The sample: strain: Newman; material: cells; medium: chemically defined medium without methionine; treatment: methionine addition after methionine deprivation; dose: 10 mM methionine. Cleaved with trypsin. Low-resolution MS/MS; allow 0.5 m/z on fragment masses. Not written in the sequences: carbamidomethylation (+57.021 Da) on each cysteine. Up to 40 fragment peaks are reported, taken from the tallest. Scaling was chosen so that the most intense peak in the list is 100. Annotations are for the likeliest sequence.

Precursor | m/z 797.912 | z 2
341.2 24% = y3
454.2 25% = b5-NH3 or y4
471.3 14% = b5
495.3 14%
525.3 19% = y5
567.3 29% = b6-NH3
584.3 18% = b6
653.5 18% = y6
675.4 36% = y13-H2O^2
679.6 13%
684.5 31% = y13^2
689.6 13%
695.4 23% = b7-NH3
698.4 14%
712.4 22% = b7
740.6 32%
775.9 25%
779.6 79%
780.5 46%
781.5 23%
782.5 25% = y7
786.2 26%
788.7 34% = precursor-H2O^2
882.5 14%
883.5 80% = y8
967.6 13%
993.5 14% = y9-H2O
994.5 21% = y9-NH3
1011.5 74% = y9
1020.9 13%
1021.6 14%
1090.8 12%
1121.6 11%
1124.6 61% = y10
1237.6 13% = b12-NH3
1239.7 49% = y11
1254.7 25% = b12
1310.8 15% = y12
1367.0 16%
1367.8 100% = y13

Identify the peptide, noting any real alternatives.
NIGADLQTEQALADK(+8), probability 0.99

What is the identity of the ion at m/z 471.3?
The ion b5 gives the peak at m/z 471.3; it corresponds to the first 5 residues (NIGAD), charge 1+.

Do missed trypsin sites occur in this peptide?
No, none.